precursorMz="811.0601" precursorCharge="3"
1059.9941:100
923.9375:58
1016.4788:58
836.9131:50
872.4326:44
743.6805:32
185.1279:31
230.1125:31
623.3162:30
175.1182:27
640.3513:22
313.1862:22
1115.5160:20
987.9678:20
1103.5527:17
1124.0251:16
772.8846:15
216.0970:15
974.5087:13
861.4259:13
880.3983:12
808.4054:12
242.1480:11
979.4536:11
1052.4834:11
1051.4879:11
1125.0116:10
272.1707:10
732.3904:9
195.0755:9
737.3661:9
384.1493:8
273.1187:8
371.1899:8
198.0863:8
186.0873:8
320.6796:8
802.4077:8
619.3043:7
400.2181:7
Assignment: ALQSGQCAGAALDVFTEEPPRDR - 99%
Mods: none
Monoisotopic mass: 2430.1598 Da
Explained intensity: 77%
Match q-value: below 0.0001
Organism: Homo sapiens
Precursor neutral mass: 2430.158 Da
Residues the ladder does not order: A1-L2, L12-D13, V14-E18, P19-D22
Annotation:
1059.9941:100 = y20++
923.9375:58 = y17++
1016.4788:58 = y19++
836.9131:50 = y15++
872.4326:44 = y16++
743.6805:32 = unassigned
185.1279:31 = b2+
230.1125:31 = unassigned
623.3162:30 = y10++
175.1182:27 = y1+
640.3513:22 = y5+
313.1862:22 = b3+
1115.5160:20 = y21-NH3++
987.9678:20 = y18++
1103.5527:17 = unassigned
1124.0251:16 = y21++
772.8846:15 = y13++
216.0970:15 = internal-QS
974.5087:13 = unassigned
861.4259:13 = unassigned
880.3983:12 = unassigned
808.4054:12 = y14++
242.1480:11 = internal-LQ
979.4536:11 = y18-NH3++
1052.4834:11 = unassigned
1051.4879:11 = y20-NH3++
1125.0116:10 = unassigned
272.1707:10 = unassigned
732.3904:9 = unassigned
195.0755:9 = unassigned
737.3661:9 = y12++
384.1493:8 = unassigned
273.1187:8 = y2-NH3+
371.1899:8 = internal-AALD
198.0863:8 = internal-QS-H2O
186.0873:8 = internal-GQ
320.6796:8 = y5++
802.4077:8 = unassigned
619.3043:7 = unassigned
400.2181:7 = b4+
Probably co-isolated: MSGGWELELNGTEAK (2+, m/z 811.38): 619.3043 [y6+]; 732.3904 [y7+]; 861.4259 [y8+]; 974.5087 [y9+]; 1103.5527 [y10+]

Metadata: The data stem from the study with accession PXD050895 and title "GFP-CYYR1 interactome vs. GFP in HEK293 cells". This one is from Homo sapiens. Sample details: strain: HEK293; material: cell lysate; extract: GFP-Trap affinity pull-down. The peptides come from proteins digested with trypsin. Recorded with HCD fragmentation (instrument: Q Exactive HF-X).